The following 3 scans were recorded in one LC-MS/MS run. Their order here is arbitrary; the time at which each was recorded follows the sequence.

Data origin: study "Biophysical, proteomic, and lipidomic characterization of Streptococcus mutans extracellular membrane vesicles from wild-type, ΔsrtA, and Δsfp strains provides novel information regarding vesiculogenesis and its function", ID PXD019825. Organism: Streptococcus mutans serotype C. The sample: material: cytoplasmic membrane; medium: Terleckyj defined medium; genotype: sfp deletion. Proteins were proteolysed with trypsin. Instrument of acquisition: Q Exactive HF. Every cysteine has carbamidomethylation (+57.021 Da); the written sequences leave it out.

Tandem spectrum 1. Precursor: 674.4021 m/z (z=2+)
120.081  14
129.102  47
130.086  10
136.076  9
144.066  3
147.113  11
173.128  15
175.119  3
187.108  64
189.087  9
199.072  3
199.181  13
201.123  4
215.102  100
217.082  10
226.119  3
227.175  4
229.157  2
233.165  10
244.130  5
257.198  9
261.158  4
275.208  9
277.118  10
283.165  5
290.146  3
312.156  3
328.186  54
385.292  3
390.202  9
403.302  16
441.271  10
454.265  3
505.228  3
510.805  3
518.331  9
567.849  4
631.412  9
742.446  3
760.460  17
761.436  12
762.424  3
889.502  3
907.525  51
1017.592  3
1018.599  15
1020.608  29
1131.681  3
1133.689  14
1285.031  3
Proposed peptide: DVLLFELDKKK
Certainty: 90%
Alternative assignments: none close
Matched peaks:
ion	m/z
imm F	120.081
y1-H2O	129.102
y1-NH3	130.086
y1	147.113
a2	187.108
int LL-CO	199.181
b2	215.102
int LL	227.175
int LF-CO	233.165
int DK	244.130
y2-H2O	257.198
int LF	261.158
y2	275.208
int FE	277.118
b3	328.186
y3-H2O	385.292
int LFE	390.202
y3	403.302
b4	441.271
y7^2	454.265
int FELD	505.228
y8^2	510.805
y4	518.331
y5	631.412
y6-H2O	742.446
y6	760.460
y7	907.525
y8	1020.608
y9	1133.689
RT (min): 56.3

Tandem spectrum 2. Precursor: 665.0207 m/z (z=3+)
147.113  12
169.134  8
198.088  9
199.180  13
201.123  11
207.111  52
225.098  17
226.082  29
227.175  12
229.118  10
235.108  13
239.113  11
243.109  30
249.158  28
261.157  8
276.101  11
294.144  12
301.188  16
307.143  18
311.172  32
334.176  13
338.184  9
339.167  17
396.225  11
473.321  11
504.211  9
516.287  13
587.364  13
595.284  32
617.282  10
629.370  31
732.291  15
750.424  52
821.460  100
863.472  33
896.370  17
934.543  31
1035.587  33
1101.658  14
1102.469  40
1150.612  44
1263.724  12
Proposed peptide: QNIVSGMLDTIAYNVARK
Certainty: 99%
Alternative assignments: none close
Matched peaks:
ion	m/z
y1	147.113
int LD-CO	201.123
int AY-CO	207.111
b2-H2O	225.098
b2-NH3	226.082
int LD	229.118
int AY	235.108
b2	243.109
int SGM	276.101
b3-H2O	338.184
b3-NH3	339.167
y4	473.321
y5	587.364
y6	750.424
y7	821.460
y8	934.543
y9	1035.587
y10	1150.612
y11	1263.724
Likely also present: THNLEPYFESFINNLR/3 at m/z 665.33, with b2 239.113, y4 516.287, b5 595.284, y5 629.370, y7 863.472
RT (min): 104.7

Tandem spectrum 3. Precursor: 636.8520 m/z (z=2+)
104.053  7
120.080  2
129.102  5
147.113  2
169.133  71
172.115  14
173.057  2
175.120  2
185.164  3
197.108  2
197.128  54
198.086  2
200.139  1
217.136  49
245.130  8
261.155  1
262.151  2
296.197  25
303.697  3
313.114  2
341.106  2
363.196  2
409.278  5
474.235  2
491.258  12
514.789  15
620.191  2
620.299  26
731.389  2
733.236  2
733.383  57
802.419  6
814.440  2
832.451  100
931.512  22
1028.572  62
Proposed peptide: MIPVVIEQTSR
Certainty: 99%
Alternative assignments: none close
Matched peaks:
ion	m/z
imm M	104.053
int PV-CO	169.133
y1	175.120
int PV	197.128
a2	217.136
b2	245.130
y2	262.151
int PVV	296.197
y3	363.196
int IPVV	409.278
y4-NH3	474.235
y4	491.258
y9^2	514.789
y5	620.299
y6	733.383
y7-H2O	814.440
y7	832.451
y8	931.512
y9	1028.572
RT (min): 54.9